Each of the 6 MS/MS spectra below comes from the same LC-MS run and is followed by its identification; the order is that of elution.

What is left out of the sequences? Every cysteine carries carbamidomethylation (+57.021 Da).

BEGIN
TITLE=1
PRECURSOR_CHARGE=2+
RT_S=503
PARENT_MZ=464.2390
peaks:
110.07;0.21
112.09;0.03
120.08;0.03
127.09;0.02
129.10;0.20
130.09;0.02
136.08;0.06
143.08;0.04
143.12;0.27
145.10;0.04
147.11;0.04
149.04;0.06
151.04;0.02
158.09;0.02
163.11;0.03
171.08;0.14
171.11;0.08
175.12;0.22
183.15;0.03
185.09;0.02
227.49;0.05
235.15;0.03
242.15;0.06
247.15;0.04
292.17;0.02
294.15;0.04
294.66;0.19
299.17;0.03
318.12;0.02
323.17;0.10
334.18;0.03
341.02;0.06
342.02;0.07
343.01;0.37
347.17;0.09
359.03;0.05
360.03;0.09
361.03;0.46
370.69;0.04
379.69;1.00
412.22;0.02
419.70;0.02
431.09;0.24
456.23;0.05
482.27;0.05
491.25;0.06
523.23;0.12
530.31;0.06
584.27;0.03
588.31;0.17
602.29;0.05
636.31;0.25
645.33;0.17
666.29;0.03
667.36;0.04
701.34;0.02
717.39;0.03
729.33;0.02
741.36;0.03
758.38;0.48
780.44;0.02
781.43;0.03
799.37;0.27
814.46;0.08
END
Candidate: KYLSTCR
Estimated probability: 90%
Molecular formula: C39H66N12O12S; Calculated monoisotopic mass: 926.4644 Da; Bonds covered: 4 of 6; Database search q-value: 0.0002; Precursor neutral mass: 926.463 Da; Residues whose order the peaks leave open: S4-C6
Annotated peaks:
mz,ion
175.12,y1 +R
523.23,y4 +STC
636.31,y5 +L
799.37,y6 +Y
158.09,y1-NH3
318.12,y2-NH3
112.09,immonium R-NH3
136.08,immonium Y

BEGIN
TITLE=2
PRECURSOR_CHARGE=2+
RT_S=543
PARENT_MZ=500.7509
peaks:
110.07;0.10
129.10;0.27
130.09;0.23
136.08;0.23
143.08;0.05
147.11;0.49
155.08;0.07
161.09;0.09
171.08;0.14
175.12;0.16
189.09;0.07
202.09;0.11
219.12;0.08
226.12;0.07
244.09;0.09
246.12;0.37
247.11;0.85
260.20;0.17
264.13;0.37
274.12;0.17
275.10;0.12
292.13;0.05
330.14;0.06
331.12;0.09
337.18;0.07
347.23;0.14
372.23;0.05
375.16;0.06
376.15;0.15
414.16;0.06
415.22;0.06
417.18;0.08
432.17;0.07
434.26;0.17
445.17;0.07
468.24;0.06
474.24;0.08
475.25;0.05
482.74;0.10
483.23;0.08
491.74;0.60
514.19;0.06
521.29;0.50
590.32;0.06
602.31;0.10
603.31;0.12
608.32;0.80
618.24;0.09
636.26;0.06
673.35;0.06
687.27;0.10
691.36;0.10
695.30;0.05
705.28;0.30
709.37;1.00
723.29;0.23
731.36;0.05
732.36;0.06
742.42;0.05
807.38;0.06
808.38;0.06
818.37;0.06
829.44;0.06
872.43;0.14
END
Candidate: QYTSSSSIK
Estimated probability: 99%
Molecular formula: C42H69N11O17; Calculated monoisotopic mass: 999.4873 Da; Bonds covered: 8 of 8; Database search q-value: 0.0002; Species: Bos taurus; Precursor neutral mass: 999.487 Da; Residues whose order the peaks leave open: none
Annotated peaks:
mz,ion
147.11,y1 +K
260.20,y2 +I
347.23,y3 +S
434.26,y4 +S
521.29,y5 +S
608.32,y6 +S
709.37,y7 +T
872.43,y8 +Y
292.13,b2 +QY
129.10,y1-H2O
130.09,y1-NH3
590.32,y6-H2O
691.36,y7-H2O
274.12,b2-H2O
275.10,b2-NH3
375.16,b3-H2O
376.15,b3-NH3
636.26,b6-H2O
723.29,b7-H2O
264.13,a2
491.74,prec-H2O++
161.09,internal TS-CO
171.08,internal TS-H2O
189.09,internal TS
136.08,immonium Y

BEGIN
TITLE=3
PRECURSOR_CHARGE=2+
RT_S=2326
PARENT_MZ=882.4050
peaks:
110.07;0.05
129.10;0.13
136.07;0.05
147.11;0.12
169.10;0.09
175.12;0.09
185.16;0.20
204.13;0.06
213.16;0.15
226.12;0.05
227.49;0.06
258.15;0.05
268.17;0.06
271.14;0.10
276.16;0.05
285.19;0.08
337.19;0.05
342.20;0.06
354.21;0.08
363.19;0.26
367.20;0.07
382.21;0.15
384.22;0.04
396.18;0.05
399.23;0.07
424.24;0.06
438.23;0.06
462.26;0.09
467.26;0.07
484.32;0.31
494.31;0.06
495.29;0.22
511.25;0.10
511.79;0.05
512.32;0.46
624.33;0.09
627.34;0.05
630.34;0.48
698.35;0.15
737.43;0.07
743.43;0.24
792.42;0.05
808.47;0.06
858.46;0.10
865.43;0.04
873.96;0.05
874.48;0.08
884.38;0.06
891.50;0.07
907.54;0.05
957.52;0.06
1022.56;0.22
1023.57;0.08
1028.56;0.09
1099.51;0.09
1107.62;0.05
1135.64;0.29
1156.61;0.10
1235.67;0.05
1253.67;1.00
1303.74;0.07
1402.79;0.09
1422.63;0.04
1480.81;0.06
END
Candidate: LVEYCGFQDDVAYGK
Estimated probability: 90%
Molecular formula: C79H114N18O26S; Calculated monoisotopic mass: 1762.7872 Da; Bonds covered: 7 of 14; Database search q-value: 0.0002; Species: Bos taurus; Precursor neutral mass: 1762.795 Da; Residues whose order the peaks leave open: L1-V2, Y4-C5, G6-V11
Annotated peaks:
mz,ion
147.11,y1 +K
204.13,y2 +G
367.20,y3 +Y
438.23,y4 +A
1099.51,y10
213.16,b2 +LV
342.20,b3 +E
129.10,y1-H2O
185.16,a2
136.07,immonium Y
Further peaks fit a co-eluting peptide: KGVNLPGAAVDLPAVSEK/2 at m/z 883.00, with y2 276.16, b3 285.19, y3 363.19, b4 399.23, y4 462.26, b5 512.32, y6 630.34, b8 737.43, y7 743.43, b9 808.47, y8 858.46, b10 907.54, y9 957.52, b11 1022.56, y10 1028.56, b12 1135.64, y12 1156.61, y13 1253.67, b14 1303.74, y15 1480.81

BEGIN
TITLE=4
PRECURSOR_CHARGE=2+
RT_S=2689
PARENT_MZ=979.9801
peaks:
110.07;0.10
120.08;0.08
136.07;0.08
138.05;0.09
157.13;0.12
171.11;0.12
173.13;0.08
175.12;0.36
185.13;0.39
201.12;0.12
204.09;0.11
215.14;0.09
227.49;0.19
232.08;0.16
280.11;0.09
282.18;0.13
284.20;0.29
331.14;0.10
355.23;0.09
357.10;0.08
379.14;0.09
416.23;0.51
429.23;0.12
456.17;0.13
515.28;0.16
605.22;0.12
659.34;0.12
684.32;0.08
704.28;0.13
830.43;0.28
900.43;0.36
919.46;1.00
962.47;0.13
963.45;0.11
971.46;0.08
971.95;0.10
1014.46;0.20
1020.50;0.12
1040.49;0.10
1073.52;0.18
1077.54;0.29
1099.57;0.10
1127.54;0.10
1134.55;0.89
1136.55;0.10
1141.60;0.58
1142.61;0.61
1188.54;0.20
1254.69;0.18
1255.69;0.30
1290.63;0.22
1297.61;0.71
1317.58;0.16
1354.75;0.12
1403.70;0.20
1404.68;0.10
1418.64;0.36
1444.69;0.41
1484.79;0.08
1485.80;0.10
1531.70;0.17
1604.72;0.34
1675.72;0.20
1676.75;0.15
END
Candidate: LAVACFYGGTPYGGQIER
Estimated probability: 99%
Molecular formula: C88H131N23O26S; Calculated monoisotopic mass: 1957.9356 Da; Bonds covered: 11 of 17; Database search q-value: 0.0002; Species: Bos taurus; Precursor neutral mass: 1957.946 Da; Residues whose order the peaks leave open: L1-A2, P11-Y12, G13-E17
Annotated peaks:
mz,ion
175.12,y1 +R
659.34,y6
919.46,y8 +PY
1020.50,y9 +T
1077.54,y10 +G
1134.55,y11 +G
1297.61,y12 +Y
1444.69,y13 +F
1604.72,y14 +C
1675.72,y15 +A
185.13,b2 +LA
284.20,b3 +V
355.23,b4 +A
1040.49,b10
157.13,a2
971.46,prec-NH3++
171.11,internal AV
232.08,internal AC
379.14,internal ACF
120.08,immonium F
136.07,immonium Y

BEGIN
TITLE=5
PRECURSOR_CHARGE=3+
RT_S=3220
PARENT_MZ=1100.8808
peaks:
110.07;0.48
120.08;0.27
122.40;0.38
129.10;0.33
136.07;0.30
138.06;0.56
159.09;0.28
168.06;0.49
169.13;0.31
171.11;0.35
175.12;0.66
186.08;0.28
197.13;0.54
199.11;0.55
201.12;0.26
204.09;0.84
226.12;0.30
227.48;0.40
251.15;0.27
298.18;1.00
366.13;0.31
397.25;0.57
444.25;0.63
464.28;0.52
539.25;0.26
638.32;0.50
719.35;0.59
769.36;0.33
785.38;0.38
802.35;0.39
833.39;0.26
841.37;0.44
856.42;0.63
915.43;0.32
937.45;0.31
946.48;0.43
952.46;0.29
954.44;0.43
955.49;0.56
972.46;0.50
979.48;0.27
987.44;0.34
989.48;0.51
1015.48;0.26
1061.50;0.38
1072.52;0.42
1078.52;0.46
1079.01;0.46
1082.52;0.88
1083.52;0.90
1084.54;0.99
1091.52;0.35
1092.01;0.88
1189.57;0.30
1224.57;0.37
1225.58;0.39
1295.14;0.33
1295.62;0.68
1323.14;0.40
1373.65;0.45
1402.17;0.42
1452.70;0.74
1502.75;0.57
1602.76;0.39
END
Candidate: TPVVTGTGPNFSLGELQGHLAYDLNPASTGMR
Estimated probability: 90%
Molecular formula: C144H226N40O47S; Calculated monoisotopic mass: 3299.6245 Da; Bonds covered: 15 of 31; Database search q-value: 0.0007; Species: Bos taurus; Precursor neutral mass: 3299.621 Da; Residues whose order the peaks leave open: T1-P2, G8-L13, G14-Q17, G18-L20, P26-M31
Annotated peaks:
mz,ion
175.12,y1 +R
719.35,y7
833.39,y8 +N
946.48,y9 +L
1061.50,y10 +D
1224.57,y11 +Y
1295.62,y12 +A
1602.76,y15 +GHL
1015.48,y19++
1323.14,y25++
1373.65,y26++ +T
1402.17,y27++ +G
1452.70,y28++ +T
199.11,b2 +TP
298.18,b3 +V
397.25,b4 +V
171.11,a2
110.07,immonium H
120.08,immonium F
136.07,immonium Y
1225.58,y11 iso1

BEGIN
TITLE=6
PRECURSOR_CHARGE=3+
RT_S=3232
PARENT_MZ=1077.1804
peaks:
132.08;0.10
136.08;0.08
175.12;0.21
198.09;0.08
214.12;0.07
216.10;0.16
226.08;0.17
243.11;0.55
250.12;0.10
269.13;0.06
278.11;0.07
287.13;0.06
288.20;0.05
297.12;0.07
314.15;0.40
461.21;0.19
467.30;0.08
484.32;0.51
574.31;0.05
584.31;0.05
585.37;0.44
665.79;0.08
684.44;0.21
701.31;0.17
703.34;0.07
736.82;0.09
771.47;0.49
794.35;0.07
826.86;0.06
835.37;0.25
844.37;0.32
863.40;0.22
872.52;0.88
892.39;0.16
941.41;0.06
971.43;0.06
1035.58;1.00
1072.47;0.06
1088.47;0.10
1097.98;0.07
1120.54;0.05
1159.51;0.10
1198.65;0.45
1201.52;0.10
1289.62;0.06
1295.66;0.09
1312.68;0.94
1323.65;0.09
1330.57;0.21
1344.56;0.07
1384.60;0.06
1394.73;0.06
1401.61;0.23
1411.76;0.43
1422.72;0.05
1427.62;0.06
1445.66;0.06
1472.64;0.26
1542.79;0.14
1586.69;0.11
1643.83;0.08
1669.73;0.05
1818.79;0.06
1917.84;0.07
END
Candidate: NQAFIEMHTEEAANTMVNYYTSVTPVLR
Estimated probability: 99%
Molecular formula: C141H217N37O46S2; Calculated monoisotopic mass: 3228.5220 Da; Bonds covered: 24 of 27; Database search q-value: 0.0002; Species: Bos taurus; Precursor neutral mass: 3228.519 Da; Residues whose order the peaks leave open: N1-Q2, M7-H8, P25-V26
Annotated peaks:
mz,ion
175.12,y1 +R
288.20,y2 +L
484.32,y4 +PV
585.37,y5 +T
684.44,y6 +V
771.47,y7 +S
872.52,y8 +T
1035.58,y9 +Y
1198.65,y10 +Y
1312.68,y11 +N
1411.76,y12 +V
1542.79,y13 +M
1643.83,y14 +T
243.11,b2 +NQ
314.15,b3 +A
461.21,b4 +F
574.31,b5 +I
703.34,b6 +E
971.43,b8 +MH
1072.47,b9 +T
1201.52,b10 +E
1330.57,b11 +E
665.79,b11++
1401.61,b12 +A
701.31,b12++
1472.64,b13 +A
736.82,b13++
1586.69,b14 +N
844.37,b15++ +T
1818.79,b16 +M
1917.84,b17 +V
1097.98,b19++ +NY
467.30,y4-NH3
1295.66,y11-NH3
1394.73,y12-NH3
226.08,b2-NH3
297.12,b3-NH3
1669.73,b15-H2O
835.37,b15-H2O++
198.09,internal NT-H2O
214.12,internal VN
216.10,internal NT
250.12,internal NY-CO
278.11,internal NY
287.13,internal ANT
136.08,immonium Y

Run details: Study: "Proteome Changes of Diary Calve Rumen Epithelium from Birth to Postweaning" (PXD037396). Taxonomy: Bos taurus. Sample conditions: strain: Holstein; material: rumen epithelium. Digestion was done with trypsin. The instrument was Q Exactive HF, and the fragmentation method was HCD.